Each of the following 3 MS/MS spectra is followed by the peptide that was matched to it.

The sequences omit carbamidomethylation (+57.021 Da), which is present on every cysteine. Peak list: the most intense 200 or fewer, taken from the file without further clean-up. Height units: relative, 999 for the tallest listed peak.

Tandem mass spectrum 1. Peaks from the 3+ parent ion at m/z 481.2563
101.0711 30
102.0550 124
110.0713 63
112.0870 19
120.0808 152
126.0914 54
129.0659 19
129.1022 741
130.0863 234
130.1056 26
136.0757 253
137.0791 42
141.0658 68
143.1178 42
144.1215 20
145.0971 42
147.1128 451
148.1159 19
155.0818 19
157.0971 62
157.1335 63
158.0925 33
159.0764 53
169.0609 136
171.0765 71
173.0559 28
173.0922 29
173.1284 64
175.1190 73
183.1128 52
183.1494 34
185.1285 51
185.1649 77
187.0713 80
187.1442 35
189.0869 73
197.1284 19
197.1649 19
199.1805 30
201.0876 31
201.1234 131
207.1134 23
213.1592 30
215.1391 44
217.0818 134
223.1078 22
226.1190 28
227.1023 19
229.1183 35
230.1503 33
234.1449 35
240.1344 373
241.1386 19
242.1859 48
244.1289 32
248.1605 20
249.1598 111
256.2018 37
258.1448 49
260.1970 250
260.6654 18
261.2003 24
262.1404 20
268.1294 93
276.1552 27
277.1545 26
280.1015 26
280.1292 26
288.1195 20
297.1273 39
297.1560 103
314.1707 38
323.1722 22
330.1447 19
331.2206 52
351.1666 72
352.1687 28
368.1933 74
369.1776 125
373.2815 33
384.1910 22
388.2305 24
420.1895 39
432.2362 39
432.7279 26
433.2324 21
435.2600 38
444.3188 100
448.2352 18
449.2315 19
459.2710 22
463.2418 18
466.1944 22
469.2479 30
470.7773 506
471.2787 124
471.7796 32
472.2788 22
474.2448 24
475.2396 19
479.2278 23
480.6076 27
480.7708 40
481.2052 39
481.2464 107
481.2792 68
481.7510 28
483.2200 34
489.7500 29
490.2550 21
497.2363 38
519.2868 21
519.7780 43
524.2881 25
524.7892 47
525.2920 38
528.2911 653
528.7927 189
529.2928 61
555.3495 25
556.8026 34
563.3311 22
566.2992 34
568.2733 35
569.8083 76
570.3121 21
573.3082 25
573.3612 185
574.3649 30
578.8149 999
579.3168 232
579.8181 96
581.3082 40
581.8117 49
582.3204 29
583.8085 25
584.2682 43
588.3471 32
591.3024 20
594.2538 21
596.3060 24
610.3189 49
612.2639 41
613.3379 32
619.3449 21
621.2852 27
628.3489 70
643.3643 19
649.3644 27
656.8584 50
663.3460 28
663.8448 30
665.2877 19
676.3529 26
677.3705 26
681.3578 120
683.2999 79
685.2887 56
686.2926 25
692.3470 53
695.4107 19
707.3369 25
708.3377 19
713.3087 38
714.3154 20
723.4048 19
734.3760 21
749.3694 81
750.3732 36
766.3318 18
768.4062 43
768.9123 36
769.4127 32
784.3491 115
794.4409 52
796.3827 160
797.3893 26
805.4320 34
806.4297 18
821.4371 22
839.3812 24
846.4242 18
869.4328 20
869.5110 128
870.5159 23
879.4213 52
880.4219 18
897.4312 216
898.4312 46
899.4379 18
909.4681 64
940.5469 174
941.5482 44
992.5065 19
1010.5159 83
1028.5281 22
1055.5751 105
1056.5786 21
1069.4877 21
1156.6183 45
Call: KEEN[Deamidated]TLVGFYIK (90%) or KEENTLVGFYIK via the M+1 peak (5%)
Either deamidation, or the instrument picked a heavier isotope.
Formula: C67H104N14O21
Monoisotopic mass: 1440.7500 Da
Cleavages seen: 5 of 11
Peak annotations, taking the likeliest candidate: 147.1128 [y1], 260.1970 [y2], 940.5469 [y8], 470.7773 [y8++], 1055.5751 [y9], 528.2911 [y9++], 258.1448 [b2], 129.1022 [y1-H2O], 130.0863 [y1-NH3], 242.1859 [y2-H2O], 277.1545 [y4-NH3++], 610.3189 [y5-NH3], 519.2868 [y9-H2O++], 519.7780 [y9-NH3++], 583.8085 [y10-H2O++], 240.1344 [b2-H2O], 369.1776 [b3-H2O], 230.1503 [a2], 481.2464 [internal GFYI], 102.0550 [imm(E)], 120.0808 [imm(F)], 136.0757 [imm(Y)], 130.1056 [y1-H2O M+1], 137.0791 [imm(Y) M+1], 148.1159 [y1 M+1], 241.1386 [b2-H2O M+1], 261.2003 [y2 M+1], 471.2787 [y8++ M+1], 471.7796 [y8++ M+2], 472.2788 [y8++ M+3], 528.7927 [y9++ M+1], 529.2928 [y9++ M+2], 941.5482 [y8 M+1], 1056.5786 [y9 M+1]

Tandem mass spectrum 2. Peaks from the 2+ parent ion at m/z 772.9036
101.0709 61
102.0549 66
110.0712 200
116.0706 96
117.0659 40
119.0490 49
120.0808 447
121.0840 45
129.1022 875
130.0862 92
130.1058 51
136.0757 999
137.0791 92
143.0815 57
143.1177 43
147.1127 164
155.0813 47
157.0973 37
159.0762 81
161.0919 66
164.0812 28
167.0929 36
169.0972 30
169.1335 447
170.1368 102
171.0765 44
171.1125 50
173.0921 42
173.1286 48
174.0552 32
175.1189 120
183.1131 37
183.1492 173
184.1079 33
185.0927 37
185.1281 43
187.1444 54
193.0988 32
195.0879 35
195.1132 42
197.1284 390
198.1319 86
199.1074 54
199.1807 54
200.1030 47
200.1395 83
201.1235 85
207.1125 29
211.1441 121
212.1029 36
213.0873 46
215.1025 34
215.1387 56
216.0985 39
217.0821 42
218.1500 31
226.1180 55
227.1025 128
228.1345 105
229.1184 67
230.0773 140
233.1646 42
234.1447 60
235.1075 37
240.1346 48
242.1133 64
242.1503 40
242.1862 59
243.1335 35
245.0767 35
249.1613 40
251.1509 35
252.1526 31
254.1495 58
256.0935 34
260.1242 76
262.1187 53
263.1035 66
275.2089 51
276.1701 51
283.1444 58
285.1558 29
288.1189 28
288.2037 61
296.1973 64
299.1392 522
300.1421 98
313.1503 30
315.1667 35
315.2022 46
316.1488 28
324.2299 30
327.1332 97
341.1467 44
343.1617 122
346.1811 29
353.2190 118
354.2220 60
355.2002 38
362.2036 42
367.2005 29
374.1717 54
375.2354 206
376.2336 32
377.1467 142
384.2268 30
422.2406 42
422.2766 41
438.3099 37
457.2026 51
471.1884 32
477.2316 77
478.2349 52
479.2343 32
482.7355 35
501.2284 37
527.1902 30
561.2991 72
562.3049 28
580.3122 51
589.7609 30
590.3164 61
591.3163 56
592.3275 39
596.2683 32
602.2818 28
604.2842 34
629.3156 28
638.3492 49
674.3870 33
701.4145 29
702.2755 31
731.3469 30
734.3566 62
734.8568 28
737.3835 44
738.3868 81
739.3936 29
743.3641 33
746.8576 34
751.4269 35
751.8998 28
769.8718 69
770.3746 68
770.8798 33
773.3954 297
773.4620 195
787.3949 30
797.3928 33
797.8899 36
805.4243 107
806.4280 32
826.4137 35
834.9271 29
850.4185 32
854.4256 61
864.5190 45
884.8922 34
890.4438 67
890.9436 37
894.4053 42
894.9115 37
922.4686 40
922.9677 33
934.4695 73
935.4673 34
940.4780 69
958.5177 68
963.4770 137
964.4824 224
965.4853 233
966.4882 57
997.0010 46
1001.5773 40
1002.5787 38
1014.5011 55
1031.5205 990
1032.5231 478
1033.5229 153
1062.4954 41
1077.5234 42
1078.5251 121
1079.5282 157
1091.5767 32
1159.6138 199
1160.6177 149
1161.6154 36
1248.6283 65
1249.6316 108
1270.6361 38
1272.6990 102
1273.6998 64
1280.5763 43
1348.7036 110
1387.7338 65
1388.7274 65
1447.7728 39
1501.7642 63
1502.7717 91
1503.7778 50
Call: [Acetyl]-NDIKPEMLADSIR via the M+1 peak (90%)
Formula: C65H110N18O23S
Monoisotopic mass: 1542.7712 Da
Cleavages seen: 11 of 12
Peak annotations: 175.1189 [y1], 288.2037 [y2], 375.2354 [y3], 561.2991 [y5], 674.3870 [y6], 805.4243 [y7], 934.4695 [y8], 1031.5205 [y9], 1159.6138 [y10], 580.3122 [y10++], 1272.6990 [y11], 1387.7338 [y12], 1014.5011 [y9-NH3], 965.4853 [b8-H2O], 102.0549 [imm(E)], 376.2336 [y3 M+1], 562.3049 [y5 M+1], 806.4280 [y7 M+1], 935.4673 [y8 M+1], 966.4882 [b8-H2O M+1], 1032.5231 [y9 M+1], 1033.5229 [y9 M+2], 1160.6177 [y10 M+1], 1161.6154 [y10 M+2], 1273.6998 [y11 M+1], 1388.7274 [y12 M+1]

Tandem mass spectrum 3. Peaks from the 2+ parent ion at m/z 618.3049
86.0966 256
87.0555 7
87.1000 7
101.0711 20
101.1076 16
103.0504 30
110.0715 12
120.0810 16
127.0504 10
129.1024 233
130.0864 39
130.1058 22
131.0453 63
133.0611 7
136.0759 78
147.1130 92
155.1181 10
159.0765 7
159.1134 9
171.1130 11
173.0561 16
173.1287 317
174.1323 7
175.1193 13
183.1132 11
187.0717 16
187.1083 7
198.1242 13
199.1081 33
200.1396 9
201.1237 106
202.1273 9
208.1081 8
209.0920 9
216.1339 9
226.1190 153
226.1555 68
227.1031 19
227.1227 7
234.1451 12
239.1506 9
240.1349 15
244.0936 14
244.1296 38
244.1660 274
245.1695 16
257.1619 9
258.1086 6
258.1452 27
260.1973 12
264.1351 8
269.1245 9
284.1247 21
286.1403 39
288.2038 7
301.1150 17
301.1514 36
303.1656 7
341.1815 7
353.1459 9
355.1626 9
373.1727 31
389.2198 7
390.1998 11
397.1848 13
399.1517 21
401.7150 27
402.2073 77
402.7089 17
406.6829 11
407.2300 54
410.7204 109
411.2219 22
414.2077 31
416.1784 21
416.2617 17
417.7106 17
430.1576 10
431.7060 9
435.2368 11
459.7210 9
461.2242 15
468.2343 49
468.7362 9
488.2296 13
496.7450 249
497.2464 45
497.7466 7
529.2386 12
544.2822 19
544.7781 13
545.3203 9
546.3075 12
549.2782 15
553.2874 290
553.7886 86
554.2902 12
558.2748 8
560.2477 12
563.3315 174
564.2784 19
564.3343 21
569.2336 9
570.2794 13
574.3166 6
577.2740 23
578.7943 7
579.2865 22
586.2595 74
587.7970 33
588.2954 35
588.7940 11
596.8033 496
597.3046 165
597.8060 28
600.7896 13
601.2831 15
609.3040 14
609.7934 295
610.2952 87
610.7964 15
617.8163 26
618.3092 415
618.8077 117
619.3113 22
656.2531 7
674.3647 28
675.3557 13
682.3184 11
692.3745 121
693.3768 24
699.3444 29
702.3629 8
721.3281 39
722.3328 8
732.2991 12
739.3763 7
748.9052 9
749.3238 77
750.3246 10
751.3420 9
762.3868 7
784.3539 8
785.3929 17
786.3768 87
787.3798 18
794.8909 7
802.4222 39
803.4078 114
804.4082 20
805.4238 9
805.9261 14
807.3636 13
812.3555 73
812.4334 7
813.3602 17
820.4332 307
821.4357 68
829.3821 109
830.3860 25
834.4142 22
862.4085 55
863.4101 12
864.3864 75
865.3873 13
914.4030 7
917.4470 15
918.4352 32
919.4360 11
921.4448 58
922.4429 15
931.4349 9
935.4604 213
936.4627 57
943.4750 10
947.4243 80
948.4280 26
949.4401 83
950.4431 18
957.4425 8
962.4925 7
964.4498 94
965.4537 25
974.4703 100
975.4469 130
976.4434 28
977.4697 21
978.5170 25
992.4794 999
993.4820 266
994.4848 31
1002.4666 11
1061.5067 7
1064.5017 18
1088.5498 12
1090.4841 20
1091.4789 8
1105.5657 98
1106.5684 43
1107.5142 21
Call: [Acetyl]-SLGDQERYPK via the M+1 peak (90%)
Formula: C53H83N15O19
Monoisotopic mass: 1233.5990 Da
Cleavages seen: 9 of 9
Peak annotations: 147.1130 [y1], 244.1660 [y2], 407.2300 [y3], 563.3315 [y4], 692.3745 [y5], 820.4332 [y6], 410.7204 [y6++], 935.4604 [y7], 468.2343 [y7++], 992.4794 [y8], 496.7450 [y8++], 1105.5657 [y9], 553.2874 [y9++], 129.1024 [y1-H2O], 130.0864 [y1-NH3], 226.1555 [y2-H2O], 389.2198 [y3-H2O], 390.1998 [y3-NH3], 545.3203 [y4-H2O], 546.3075 [y4-NH3], 674.3647 [y5-H2O], 802.4222 [y6-H2O], 803.4078 [y6-NH3], 401.7150 [y6-H2O++], 402.2073 [y6-NH3++], 917.4470 [y7-H2O], 918.4352 [y7-NH3], 459.7210 [y7-NH3++], 974.4703 [y8-H2O], 975.4469 [y8-NH3], 488.2296 [y8-NH3++], 1088.5498 [y9-NH3], 544.2822 [y9-H2O++], 617.8163 [p++], 171.1130 [internal LG], 173.0561 [internal GD], 244.0936 [internal DQ], 258.1086 [internal QE], 286.1403 [internal LGD], 301.1150 [internal GDQ], 414.2077 [internal QER], 430.1576 [internal GDQE], 529.2386 [internal DQER], 577.2740 [internal QERY], 86.0966 [imm(L/I)], 101.0711 [imm(Q)], 101.1076 [imm(K)], 136.0759 [imm(Y)], 87.1000 [imm(L/I) M+1], 130.1058 [y1-H2O M+1], 245.1695 [y2 M+1], 402.7089 [y6-NH3++ M+1], 411.2219 [y6++ M+1], 468.7362 [y7++ M+1], 497.2464 [y8++ M+1], 497.7466 [y8++ M+2], 544.7781 [y9-H2O++ M+1], 553.7886 [y9++ M+1], 554.2902 [y9++ M+2], 564.3343 [y4 M+1], 618.3092 [p++ M+1], 618.8077 [p++ M+2], 619.3113 [p++ M+3], 693.3768 [y5 M+1], 804.4082 [y6-NH3 M+1], 805.4238 [y6-NH3 M+2], 821.4357 [y6 M+1], 919.4360 [y7-NH3 M+1], 936.4627 [y7 M+1], 976.4434 [y8-NH3 M+1], 993.4820 [y8 M+1], 994.4848 [y8 M+2], 1106.5684 [y9 M+1]

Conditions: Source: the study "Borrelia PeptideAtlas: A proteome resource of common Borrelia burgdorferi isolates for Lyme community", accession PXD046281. Taxon: Borreliella burgdorferi. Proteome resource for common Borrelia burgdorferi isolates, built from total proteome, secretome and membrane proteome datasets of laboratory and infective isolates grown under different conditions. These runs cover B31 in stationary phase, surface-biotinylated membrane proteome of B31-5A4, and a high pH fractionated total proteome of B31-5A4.